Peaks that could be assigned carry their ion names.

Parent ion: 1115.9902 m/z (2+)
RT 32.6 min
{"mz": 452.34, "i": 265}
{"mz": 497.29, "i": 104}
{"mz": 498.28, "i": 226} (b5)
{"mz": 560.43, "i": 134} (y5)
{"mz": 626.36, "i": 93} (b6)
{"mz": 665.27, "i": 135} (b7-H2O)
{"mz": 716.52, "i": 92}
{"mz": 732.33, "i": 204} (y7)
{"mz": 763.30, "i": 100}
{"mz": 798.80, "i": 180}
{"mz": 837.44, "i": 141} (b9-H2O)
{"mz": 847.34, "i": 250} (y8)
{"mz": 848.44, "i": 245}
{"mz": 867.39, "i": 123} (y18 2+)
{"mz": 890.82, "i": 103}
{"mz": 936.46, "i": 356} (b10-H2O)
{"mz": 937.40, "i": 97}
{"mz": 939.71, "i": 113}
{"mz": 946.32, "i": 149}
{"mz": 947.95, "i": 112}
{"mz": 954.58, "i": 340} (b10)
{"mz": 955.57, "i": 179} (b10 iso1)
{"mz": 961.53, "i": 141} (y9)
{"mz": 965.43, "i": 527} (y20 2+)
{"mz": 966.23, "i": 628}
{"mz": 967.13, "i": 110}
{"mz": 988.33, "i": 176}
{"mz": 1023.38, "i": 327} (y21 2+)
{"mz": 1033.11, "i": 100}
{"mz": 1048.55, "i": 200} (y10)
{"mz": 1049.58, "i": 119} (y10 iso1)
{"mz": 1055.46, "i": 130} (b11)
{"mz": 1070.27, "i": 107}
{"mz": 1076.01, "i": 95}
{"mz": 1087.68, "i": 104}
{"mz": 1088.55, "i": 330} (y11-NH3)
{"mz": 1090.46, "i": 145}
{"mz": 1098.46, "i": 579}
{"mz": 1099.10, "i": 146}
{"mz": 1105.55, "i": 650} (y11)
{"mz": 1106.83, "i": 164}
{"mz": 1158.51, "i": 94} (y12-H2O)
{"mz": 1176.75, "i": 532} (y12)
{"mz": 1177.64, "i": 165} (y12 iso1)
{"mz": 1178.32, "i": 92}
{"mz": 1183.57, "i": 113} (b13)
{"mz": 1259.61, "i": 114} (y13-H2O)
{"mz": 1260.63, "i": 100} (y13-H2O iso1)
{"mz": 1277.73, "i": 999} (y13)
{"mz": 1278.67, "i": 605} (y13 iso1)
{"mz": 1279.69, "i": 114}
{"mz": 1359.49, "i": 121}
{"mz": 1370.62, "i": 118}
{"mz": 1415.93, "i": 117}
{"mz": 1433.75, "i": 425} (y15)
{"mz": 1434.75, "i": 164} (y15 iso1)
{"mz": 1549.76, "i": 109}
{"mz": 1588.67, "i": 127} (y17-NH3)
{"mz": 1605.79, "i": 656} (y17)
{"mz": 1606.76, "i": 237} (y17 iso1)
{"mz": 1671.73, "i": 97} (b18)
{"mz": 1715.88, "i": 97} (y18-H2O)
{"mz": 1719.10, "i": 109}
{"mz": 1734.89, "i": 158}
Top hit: EGDPVQGDGVTAGSNN[+0.9840]GDTTPNK
How sure: strong
Not ruled out: -
Molecular formula: C88H139N27O41
Monoisotopic mass: 2229.9622 Da
Explained intensity: 65%
Bond coverage: 13 of 22
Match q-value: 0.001
Measured neutral mass: 2229.966 Da
Order not shown by the fragments: E1-G2, P4-V5, G7-D8, G9-V10, G17-D18, T19-K23

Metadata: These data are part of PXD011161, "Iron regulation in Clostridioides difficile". Sample: Clostridioides difficile 050-P50-2011. Experimental condition: material: cells (cytoplasmic proteome); genotype: wild type; treatment: low iron; dose: 0.2 µM iron; time: exponential growth phase; medium: Clostridium difficile minimal medium (CDMM). The digest was prepared with trypsin. Acquisition: CID on LTQ Orbitrap Elite. Fragments were measured at unit resolution, so match them within 0.5 m/z.